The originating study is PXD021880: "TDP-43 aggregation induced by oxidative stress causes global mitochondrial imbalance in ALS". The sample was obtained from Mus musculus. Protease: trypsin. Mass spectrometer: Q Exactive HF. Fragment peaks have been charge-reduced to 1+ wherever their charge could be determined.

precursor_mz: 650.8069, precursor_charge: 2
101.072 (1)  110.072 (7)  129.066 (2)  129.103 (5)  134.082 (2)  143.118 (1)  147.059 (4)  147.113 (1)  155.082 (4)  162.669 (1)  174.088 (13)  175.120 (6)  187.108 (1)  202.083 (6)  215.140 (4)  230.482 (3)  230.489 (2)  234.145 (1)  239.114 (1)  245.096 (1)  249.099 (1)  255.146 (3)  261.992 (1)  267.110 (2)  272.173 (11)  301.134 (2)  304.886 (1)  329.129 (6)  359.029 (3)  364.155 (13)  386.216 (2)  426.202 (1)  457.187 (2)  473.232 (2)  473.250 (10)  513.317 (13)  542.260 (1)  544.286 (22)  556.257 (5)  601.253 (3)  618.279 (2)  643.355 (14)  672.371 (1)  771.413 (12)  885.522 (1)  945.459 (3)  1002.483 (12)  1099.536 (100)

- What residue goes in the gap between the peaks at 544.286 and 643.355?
  They sit 99.069 apart, and that matches valine (V) (residue mass 99.068).

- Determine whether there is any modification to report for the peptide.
  Yes. Reportable: propionamide on C5.

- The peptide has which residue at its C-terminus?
  Arginine, written R.

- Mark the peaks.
  175.120: y1
272.173: y2
386.216: y3
473.250: y4
544.286: y5
643.355: y6
771.413: y7
945.459: y8
473.232: y8 2+
1002.483: y9
1099.536: y10
202.083: b2
255.146: y2-NH3
174.088: a2
155.082: internal-PG
329.129: internal-PGC[+71.0371]
457.187: internal-PGC[+71.0371]Q
556.257: internal-PGC[+71.0371]QV
101.072: imm(Q)

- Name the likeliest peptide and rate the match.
  1. NSPGC[+71.0371]QVASNPR	0.90

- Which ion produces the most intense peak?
  m/z 1099.536 is assigned as y10, that is, the last 10 residues (PGCQVASNPR), charge 1+.

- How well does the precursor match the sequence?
  The calculated m/z equals 650.8068; accordingly, the error equals +0.2 ppm.

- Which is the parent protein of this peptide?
  5'-3' exoribonuclease 2 (Xrn2, Q9DBR1), residues 447 to 458.